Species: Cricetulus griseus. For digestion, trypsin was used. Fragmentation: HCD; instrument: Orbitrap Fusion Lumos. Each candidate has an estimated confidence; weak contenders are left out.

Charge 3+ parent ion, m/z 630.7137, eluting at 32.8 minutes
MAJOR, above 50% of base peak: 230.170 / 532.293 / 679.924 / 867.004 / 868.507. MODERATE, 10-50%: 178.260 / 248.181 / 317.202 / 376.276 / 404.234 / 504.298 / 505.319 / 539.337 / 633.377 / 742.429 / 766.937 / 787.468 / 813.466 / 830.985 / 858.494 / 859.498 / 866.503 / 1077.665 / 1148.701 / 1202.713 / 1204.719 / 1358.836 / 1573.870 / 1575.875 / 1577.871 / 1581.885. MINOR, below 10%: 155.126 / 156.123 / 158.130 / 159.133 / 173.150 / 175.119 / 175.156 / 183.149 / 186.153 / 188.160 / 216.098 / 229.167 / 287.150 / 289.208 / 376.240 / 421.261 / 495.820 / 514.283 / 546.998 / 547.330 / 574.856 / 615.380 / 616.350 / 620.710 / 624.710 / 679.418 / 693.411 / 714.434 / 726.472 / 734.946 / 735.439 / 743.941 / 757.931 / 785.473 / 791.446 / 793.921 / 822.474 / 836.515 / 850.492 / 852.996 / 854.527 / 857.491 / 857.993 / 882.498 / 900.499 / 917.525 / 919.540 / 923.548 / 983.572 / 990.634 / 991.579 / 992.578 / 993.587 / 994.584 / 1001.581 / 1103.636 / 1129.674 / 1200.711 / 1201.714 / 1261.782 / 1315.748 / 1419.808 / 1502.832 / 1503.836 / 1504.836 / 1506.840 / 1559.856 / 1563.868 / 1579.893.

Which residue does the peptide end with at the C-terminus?
Lysine (K)

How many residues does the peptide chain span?
11 residues long.

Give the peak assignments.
{"376.28": "y1", "505.32": "y2", "633.38": "y3", "990.63": "y4", "495.82": "y4++", "1077.67": "y5", "539.34": "y5++", "1148.70": "y6", "574.86": "y6++", "1261.78": "y7", "1358.84": "y8", "679.92": "y8++", "787.47": "y10++", "317.20": "b1", "404.23": "b2", "532.29": "b3", "742.43": "b5", "813.47": "b6", "900.50": "b7", "693.41": "b9++", "757.93": "b10++", "616.35": "y3-NH3", "734.95": "y9-H2O++", "735.44": "y9-NH3++", "514.28": "b3-H2O", "289.21": "a1", "376.24": "a2", "504.30": "a3", "714.43": "a5", "785.47": "a6", "624.71": "p-H2O+++", "726.47": "internal-PLASK[+229.1629]", "854.53": "internal-PLASK[+229.1629]Q", "230.17": "intact tag"}

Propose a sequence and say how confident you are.
[+229.1629]-SSQPLASK[+229.1629]QEK[+229.1629]
Est. probability: 0.99